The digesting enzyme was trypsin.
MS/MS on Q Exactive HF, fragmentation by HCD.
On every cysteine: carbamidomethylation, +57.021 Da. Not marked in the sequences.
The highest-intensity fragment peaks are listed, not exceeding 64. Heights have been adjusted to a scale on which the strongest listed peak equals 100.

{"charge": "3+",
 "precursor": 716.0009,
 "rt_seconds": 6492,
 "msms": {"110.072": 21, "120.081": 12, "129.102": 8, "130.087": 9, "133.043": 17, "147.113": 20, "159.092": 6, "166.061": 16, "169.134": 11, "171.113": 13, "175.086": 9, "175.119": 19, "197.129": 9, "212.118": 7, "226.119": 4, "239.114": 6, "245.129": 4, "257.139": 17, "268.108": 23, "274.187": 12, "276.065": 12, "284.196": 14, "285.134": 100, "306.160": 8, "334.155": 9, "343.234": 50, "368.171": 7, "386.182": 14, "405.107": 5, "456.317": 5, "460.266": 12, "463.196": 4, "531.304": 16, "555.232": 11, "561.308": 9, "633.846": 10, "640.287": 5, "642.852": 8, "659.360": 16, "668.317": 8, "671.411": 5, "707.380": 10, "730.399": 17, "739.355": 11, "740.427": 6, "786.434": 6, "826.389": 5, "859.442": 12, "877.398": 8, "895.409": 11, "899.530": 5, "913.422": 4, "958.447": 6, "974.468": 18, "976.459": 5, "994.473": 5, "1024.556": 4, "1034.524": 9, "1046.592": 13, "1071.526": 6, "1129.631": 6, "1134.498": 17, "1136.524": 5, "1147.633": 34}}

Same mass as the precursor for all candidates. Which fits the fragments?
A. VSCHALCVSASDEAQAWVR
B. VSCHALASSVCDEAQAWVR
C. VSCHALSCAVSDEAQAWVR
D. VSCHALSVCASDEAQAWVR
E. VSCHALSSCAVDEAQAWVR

Answer B: VSCHALASSVCDEAQAWVR. How many b and y ions does each candidate match? 10 for A, 14 for B, 10 for C, 10 for D and 10 for E.

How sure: 99%
Marked peaks: y1 +R = 175.119, y2 +V = 274.187, y3 +W = 460.266, y4 +A = 531.304, y5 +Q = 659.360, y6 +A = 730.399, y7 +E = 859.442, y8 +D = 974.468, y9 +C = 1134.498, b5 = 555.232, b6 +L = 668.317, b7 +A = 739.355, b8 +S = 826.389, b9 +S = 913.422, b9-H2O = 895.409, b10-H2O = 994.473, internal CDE = 405.107, imm(H) = 110.072, imm(C(cam)) = 133.043, imm(W) = 159.092
Further peaks fit a co-eluting peptide: FHTFLDQSLPVK [z=2] - y1 = 147.113, b2 = 285.134, y3 = 343.234, b3 = 386.182, y4 = 456.317, y6 = 671.411, y7 = 786.434, y9 = 1046.592, y10 = 1147.633